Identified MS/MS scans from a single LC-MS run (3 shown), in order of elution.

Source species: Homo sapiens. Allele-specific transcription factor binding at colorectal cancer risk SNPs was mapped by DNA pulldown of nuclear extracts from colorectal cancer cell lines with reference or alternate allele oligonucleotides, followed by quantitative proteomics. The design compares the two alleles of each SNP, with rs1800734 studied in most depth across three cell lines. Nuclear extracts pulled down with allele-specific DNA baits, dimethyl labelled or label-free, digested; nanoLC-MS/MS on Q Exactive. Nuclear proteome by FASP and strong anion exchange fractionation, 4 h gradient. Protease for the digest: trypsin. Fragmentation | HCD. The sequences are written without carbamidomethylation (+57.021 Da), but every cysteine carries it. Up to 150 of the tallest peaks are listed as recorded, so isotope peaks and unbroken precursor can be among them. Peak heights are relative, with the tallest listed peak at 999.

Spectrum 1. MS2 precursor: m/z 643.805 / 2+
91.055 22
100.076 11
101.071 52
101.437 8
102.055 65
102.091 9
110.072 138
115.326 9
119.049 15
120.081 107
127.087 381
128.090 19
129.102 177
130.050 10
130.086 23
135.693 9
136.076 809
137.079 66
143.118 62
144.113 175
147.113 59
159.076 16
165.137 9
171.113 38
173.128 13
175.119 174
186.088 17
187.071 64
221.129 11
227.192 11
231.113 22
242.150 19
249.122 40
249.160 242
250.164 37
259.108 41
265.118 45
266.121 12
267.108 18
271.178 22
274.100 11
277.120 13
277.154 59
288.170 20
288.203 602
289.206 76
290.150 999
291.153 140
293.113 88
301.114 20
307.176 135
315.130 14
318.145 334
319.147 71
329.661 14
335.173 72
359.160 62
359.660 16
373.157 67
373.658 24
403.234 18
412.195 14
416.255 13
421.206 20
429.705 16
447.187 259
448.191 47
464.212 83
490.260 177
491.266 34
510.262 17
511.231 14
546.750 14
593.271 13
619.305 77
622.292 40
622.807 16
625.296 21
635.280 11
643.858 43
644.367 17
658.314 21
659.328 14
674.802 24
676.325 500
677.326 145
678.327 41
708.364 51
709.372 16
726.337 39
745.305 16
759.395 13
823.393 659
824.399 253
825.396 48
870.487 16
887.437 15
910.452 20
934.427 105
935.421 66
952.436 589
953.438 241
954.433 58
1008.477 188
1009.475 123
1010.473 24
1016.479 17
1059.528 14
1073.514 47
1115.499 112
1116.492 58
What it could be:
* (carb)-KYEFGESDLR, probability 98%
Mods: carbamylation on the N-terminus | Calculated monoisotopic mass: 1285.5939 Da
Labelled peaks: {"175.119": "y1", "288.203": "y2", "490.260": "y4", "619.305": "y5", "676.325": "y6", "823.393": "y7", "952.436": "y8", "1115.499": "y9", "335.173": "b2", "464.212": "b3", "271.178": "y2-17", "658.314": "y6-18", "329.661": "y6-18^2+", "934.427": "y8-18", "318.145": "b2-17", "447.187": "b3-17", "593.271": "b4-18", "144.113": "a1", "307.176": "a2", "159.076": "int. GE-28", "187.071": "int. GE", "249.122": "int. EF-28", "259.108": "int. EF-18", "265.118": "int. YE-28", "277.120": "int. EF", "293.113": "int. YE", "102.055": "E immonium", "120.081": "F immonium", "136.076": "Y immonium", "137.079": "Y immonium M+1", "266.121": "int. YE-28 M+1", "289.206": "y2 M+1", "319.147": "b2-17 M+1", "448.191": "b3-17 M+1", "491.266": "y4 M+1", "677.326": "y6 M+1", "678.327": "y6 M+2", "824.399": "y7 M+1", "825.396": "y7 M+2", "953.438": "y8 M+1", "954.433": "y8 M+2"}

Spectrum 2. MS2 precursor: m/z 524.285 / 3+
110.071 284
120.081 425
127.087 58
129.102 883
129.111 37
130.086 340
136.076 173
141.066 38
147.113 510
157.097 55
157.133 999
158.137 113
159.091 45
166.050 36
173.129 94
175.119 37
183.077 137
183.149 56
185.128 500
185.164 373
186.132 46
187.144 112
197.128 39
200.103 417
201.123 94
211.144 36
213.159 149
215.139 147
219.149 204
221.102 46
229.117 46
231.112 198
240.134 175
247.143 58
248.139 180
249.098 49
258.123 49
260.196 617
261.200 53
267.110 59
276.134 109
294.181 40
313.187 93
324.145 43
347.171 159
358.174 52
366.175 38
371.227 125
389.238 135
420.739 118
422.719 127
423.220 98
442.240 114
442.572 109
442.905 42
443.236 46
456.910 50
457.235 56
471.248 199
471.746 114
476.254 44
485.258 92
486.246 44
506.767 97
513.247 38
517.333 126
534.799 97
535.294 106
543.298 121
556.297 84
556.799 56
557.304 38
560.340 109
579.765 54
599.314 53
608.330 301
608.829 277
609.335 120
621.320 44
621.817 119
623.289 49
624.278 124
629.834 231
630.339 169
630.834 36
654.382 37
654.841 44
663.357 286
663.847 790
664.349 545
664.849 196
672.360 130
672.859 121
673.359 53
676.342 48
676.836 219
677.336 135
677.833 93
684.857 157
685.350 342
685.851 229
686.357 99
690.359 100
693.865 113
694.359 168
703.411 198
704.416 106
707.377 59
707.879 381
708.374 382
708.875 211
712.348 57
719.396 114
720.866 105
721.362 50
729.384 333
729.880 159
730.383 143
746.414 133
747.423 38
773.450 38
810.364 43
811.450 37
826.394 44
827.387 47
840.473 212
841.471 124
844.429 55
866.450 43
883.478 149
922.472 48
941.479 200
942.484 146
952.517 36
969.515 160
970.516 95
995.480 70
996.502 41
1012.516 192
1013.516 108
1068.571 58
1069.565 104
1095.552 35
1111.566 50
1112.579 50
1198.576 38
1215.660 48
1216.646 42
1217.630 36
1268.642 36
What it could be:
* (carb)-LAQFVEHWKELK, probability 99%
Mods: carbamylation on the N-terminus | Calculated monoisotopic mass: 1569.8304 Da
Labelled peaks: {"147.113": "y1", "260.196": "y2", "389.238": "y3", "517.333": "y4", "703.411": "y5", "840.473": "y6", "420.739": "y6^2+", "969.515": "y7", "485.258": "y7^2+", "1068.571": "y8", "534.799": "y8^2+", "1215.660": "y9", "608.330": "y9^2+", "672.360": "y10^2+", "707.879": "y11^2+", "157.097": "b1", "130.086": "y1-17", "371.227": "y3-18", "476.254": "y7-18^2+", "663.357": "y10-18^2+", "663.847": "y10-17^2+", "129.102": "a1", "347.171": "int. AQF", "366.175": "int. VEH", "513.247": "int. FVEH", "557.304": "int. WKEL", "110.071": "H immonium", "120.081": "F immonium", "159.091": "W immonium", "261.200": "y2 M+1", "608.829": "y9^2+ M+1", "609.335": "y9^2+ M+2", "664.349": "y10-17^2+ M+1", "664.849": "y10-17^2+ M+2", "672.859": "y10^2+ M+1", "673.359": "y10^2+ M+2", "704.416": "y5 M+1", "708.374": "y11^2+ M+1", "708.875": "y11^2+ M+2", "841.471": "y6 M+1", "970.516": "y7 M+1"}

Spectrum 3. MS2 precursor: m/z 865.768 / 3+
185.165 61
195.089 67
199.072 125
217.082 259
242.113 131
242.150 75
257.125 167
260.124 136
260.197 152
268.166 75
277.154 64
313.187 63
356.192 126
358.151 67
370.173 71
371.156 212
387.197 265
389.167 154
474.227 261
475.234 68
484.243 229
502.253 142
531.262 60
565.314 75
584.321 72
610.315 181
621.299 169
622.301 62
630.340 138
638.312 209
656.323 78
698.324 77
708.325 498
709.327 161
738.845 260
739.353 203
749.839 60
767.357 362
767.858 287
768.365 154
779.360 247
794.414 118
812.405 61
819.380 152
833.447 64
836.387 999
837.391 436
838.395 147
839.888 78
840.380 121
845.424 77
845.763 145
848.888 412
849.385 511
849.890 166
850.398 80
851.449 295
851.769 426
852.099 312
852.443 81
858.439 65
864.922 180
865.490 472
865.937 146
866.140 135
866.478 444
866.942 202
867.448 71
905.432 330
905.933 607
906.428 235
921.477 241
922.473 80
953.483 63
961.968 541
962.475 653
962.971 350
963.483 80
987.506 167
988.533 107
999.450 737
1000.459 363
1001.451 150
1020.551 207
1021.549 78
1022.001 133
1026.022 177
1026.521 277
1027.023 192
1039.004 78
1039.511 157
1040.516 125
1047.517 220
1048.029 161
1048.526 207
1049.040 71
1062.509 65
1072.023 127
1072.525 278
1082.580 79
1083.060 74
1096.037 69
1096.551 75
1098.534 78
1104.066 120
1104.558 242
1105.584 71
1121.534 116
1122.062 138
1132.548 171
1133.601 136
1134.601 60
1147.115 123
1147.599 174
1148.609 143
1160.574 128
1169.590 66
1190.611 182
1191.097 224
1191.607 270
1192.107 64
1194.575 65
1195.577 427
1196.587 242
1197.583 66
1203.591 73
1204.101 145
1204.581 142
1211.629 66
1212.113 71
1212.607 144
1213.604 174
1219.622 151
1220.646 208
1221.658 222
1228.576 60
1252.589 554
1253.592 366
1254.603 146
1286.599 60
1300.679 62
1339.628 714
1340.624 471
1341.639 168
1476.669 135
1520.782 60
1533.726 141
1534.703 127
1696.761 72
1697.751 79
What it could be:
* TASELK(carb)ILYGHSGPVYGASFSPDR, probability 99%
Mods: carbamylation on K6 | Calculated monoisotopic mass: 2594.2765 Da
Labelled peaks: {"387.197": "y3", "474.227": "y4", "621.299": "y5", "708.325": "y6", "779.360": "y7", "836.387": "y8", "999.450": "y9", "1098.534": "y10", "1195.577": "y11", "1252.589": "y12", "1339.628": "y13", "1476.669": "y14", "738.845": "y14^2+", "1533.726": "y15", "767.357": "y15^2+", "1696.761": "y16", "848.888": "y16^2+", "905.432": "y17^2+", "961.968": "y18^2+", "1047.517": "y19^2+", "1104.066": "y20^2+", "1212.113": "y22^2+", "260.124": "b3", "389.167": "b4", "502.253": "b5", "370.173": "y3-17", "839.888": "y16-18^2+", "840.380": "y16-17^2+", "1039.004": "y19-17^2+", "1203.591": "y22-17^2+", "242.113": "b3-18", "371.156": "b4-18", "484.243": "b5-18", "656.323": "b6-17", "1096.037": "b21-18^2+", "195.089": "int. GH", "199.072": "int. SE-18", "217.082": "int. SE", "277.154": "int. LY", "358.151": "int. YGH", "475.234": "y4 M+1", "622.301": "y5 M+1", "709.327": "y6 M+1", "739.353": "y14^2+ M+1", "767.858": "y15^2+ M+1", "768.365": "y15^2+ M+2", "837.391": "y8 M+1", "838.395": "y8 M+2", "849.385": "y16^2+ M+1", "849.890": "y16^2+ M+2", "850.398": "y16^2+ M+3", "905.933": "y17^2+ M+1", "906.428": "y17^2+ M+2", "962.475": "y18^2+ M+1", "962.971": "y18^2+ M+2", "1000.459": "y9 M+1", "1039.511": "y19-17^2+ M+1", "1104.558": "y20^2+ M+1", "1196.587": "y11 M+1", "1197.583": "y11 M+2", "1204.101": "y22-17^2+ M+1", "1212.607": "y22^2+ M+1", "1253.592": "y12 M+1", "1254.603": "y12 M+2", "1340.624": "y13 M+1", "1341.639": "y13 M+2", "1697.751": "y16 M+1"}